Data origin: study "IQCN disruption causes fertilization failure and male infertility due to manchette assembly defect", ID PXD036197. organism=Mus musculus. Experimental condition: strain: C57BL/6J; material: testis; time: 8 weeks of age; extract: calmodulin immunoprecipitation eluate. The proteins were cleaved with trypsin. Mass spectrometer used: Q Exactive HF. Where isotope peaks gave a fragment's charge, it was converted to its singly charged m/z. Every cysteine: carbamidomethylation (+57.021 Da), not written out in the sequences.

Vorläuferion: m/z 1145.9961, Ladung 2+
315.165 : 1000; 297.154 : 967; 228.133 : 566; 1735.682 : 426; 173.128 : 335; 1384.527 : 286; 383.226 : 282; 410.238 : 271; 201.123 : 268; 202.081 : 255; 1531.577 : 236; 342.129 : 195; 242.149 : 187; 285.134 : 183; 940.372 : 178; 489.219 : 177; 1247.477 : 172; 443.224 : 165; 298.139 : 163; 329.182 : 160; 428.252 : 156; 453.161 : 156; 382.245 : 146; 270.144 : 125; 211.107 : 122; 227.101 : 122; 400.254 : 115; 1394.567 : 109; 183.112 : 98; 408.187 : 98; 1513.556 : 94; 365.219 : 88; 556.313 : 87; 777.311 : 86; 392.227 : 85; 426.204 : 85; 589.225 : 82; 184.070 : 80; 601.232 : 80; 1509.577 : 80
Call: INSLQPEDFGSYYCQHFW
Conf.: firm, 99%
Mods: only the fixed ones
Formula: C106H139N25O31S
Calculated mass: 2289.9790 Da
Bonds covered: 10 of 17
Termini: one end was not made by the enzyme
Fragment ions: internal-SL-CO = 173.128, internal-SL-H2O = 183.112, internal-NS-H2O = 184.070, internal-SL = 201.123, internal-NS = 202.081, b2-NH3 = 211.107, internal-PE = 227.101, b2 = 228.133, internal-LQ = 242.149, internal-HF = 285.134, b3-H2O = 297.154, b3-NH3 = 298.139, b3 = 315.165, internal-SLQ = 329.182, internal-PED = 342.129, a4 = 400.254, b4-H2O = 410.238, b4 = 428.252, internal-NSLQ = 443.224, y3 = 489.219, b5 = 556.313, y5 = 777.311, y6 = 940.372, y9 = 1247.477, y10 = 1394.567, y11 = 1509.577, y13 = 1735.682